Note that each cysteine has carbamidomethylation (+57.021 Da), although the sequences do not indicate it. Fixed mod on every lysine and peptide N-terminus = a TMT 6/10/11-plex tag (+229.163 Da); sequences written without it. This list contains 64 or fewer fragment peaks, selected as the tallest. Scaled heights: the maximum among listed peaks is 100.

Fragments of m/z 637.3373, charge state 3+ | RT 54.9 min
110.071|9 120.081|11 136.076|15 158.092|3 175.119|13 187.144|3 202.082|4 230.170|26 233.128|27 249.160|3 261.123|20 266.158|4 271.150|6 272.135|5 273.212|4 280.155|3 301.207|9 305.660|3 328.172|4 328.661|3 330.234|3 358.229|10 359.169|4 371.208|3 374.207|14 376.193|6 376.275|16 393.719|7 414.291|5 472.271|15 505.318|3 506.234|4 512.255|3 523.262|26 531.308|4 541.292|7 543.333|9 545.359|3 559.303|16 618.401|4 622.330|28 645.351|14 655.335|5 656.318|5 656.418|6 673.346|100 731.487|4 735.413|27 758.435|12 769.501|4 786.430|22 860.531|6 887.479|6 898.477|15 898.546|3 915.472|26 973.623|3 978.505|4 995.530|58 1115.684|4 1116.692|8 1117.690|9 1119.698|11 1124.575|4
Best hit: QNSNIEPYLVFSNR
Assignment confidence: 99%
Other possibilities: -
PTMs: only the fixed ones | Chemical formula: C82[13C]4H133N22[15N]O26 | Calculated monoisotopic mass: 1908.9897 Da | Precursor mass error: +0.2 ppm | Bonds covered: 12 of 13 | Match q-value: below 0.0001 | Protein match: Low-density lipoprotein receptor-related protein 2 (Lrp2, A2ARV4) | Organism: Mus musculus | Order taken from the database: S12-N13
Peak labels: 120.081 immonium F | 136.076 immonium Y | 158.092 y_1-NH3 | 175.119 y_1 | 202.082 internal NS | 230.170 whole tag | 233.128 internal PY-CO | 261.123 internal PY | 271.150 y_2-H2O | 272.135 y_2-NH3 | 330.234 a_1 | 358.229 b_1 | 359.169 y_3-NH3 | 374.207 internal PYL | 376.193 y_3 | 472.271 b_2 | 506.234 y_4-NH3 | 523.262 y_4 | 531.308 a_3 | 541.292 b_3-H2O | 559.303 b_3 | 622.330 y_5 | 645.351 a_4 | 655.335 b_4-H2O | 656.318 b_4-NH3 | 673.346 b_4 | 735.413 y_6 | 758.435 a_5 | 786.430 b_5 | 887.479 a_6 | 898.477 y_7 | 915.472 b_6 | 978.505 y_8-NH3 | 995.530 y_8 | 1124.575 y_9
Probably co-isolated: AIELLEK, charge 2, m/z 637.41; its peaks: 376.275 y_1 | 414.291 b_2 | 505.318 y_2 | 543.333 b_3 | 618.401 y_3 | 656.418 b_4 | 731.487 y_4 | 769.501 b_5 | 860.531 y_5 | 898.546 b_6

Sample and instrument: The sample is from Mus musculus. Recorded for this sample: strain: C57BL/6N; sex: male and female mixed in TMT set. The peptides come from proteins digested with trypsin. Fragmentation: HCD; instrument: Orbitrap Exploris 240.